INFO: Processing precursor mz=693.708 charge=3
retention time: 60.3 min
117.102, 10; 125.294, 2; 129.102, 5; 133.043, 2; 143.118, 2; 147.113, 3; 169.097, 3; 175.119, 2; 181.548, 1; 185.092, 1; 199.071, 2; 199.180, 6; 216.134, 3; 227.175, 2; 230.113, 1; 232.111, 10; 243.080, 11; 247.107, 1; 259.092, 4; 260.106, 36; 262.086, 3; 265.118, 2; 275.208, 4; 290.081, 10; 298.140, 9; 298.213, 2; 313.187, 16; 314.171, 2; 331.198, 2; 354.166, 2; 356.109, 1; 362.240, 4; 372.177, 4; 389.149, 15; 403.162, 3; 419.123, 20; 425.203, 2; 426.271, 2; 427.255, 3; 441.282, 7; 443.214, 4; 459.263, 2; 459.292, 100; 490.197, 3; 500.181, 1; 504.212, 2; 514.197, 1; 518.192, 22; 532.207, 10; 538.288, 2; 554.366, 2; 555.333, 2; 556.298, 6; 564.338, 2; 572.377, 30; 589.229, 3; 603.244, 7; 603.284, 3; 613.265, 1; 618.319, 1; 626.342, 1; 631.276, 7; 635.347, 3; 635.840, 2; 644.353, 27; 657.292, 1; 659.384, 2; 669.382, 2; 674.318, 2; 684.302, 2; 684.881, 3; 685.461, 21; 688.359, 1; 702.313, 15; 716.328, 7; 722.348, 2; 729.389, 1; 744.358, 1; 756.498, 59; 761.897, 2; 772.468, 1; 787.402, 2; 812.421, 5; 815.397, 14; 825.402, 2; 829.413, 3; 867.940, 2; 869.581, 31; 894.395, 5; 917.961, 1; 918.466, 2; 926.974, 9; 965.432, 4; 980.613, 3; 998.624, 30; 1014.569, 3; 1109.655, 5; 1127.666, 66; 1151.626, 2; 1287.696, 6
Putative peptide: LITQTFSHHNQLAQK(prop)TR
Estimated confidence: unlikely
Neutral mass: 2078.102 Da
Marked peaks:
m/z 175.119: y1+
m/z 199.180: a2+
m/z 227.175: b2+
m/z 618.319: y15+++
m/z 635.840: y10-H2O++
m/z 659.384: y5+
m/z 688.359: y11++
m/z 761.897: y12++
m/z 772.468: y6+
m/z 812.421: y13++
m/z 867.940: y14-NH3++
m/z 917.961: y15-H2O++
m/z 918.466: y15-NH3++
m/z 926.974: y15++
m/z 1014.569: y8+
m/z 1151.626: y9+

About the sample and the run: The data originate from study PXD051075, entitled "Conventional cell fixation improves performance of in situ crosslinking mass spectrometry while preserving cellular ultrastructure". Species listed for the study: Escherichia coli and Homo sapiens. The study tests whether pre-fixing cells with 4% formaldehyde, optionally followed by Triton X-100 permeabilization, preserves cell structure and improves in situ protein labeling and crosslinking for crosslinking mass spectrometry. These runs are monovalent NHS-ester labeling experiments in A549 lung carcinoma cells, comparing live cells with formaldehyde-fixed and fixed plus permeabilized cells, to measure the percent of the proteome labeled. Sample conditions: strain: A549; material: cells; treatment: no fixation; dose: 1 mM labeling reagent; time: 30 min labeling; medium: Ham's F-12K with 10% FBS. Proteolysis: trypsin. MS instrument: Orbitrap Eclipse | fragmentation: HCD.